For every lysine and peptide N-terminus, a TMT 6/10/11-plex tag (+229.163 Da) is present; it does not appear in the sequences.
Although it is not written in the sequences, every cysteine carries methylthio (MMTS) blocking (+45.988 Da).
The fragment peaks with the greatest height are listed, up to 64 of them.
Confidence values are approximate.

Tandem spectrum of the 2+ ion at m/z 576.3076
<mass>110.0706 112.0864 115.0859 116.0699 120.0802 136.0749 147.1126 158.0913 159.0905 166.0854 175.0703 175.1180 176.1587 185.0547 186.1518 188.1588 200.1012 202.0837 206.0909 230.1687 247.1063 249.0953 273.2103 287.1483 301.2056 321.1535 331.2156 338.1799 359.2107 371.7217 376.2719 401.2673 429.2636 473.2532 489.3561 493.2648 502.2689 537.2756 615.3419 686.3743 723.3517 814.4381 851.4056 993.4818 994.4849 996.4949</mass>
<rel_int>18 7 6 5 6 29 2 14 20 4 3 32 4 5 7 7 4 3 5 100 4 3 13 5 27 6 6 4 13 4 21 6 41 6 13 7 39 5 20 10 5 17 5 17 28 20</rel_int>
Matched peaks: 112.0864 is immonium R-NH3, 136.0749 is immonium Y, 158.0913 is y1-NH3+, 159.0905 is immonium W, 175.1180 is y1+, 200.1012 is int AQ, 230.1687 is whole tag, 273.2103 is a1+, 301.2056 is b1+, 321.1535 is y2-NH3+, 338.1799 is y2+, 401.2673 is a2+, 429.2636 is b2+, 537.2756 is y4+, 615.3419 is b3+, 686.3743 is b4+, 723.3517 is y5+, 814.4381 is b5+, 851.4056 is y6+
Candidate peptides: {"AQWAQYR": "99%"}
PTMs: only the fixed ones | Elemental formula: C50[13C]4H79N14[15N]O13 | Calculated mass: 1150.6086 Da | Share of listed intensity explained: 58% | Precursor neutral mass: 1150.601 Da | Order not shown by the fragments: none

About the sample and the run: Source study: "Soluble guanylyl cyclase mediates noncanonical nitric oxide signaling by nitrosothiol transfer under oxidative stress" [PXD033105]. The study's record names Mus musculus and Rattus norvegicus. Proteins were cut into peptides with trypsin. Spectra were acquired on Q Exactive HF.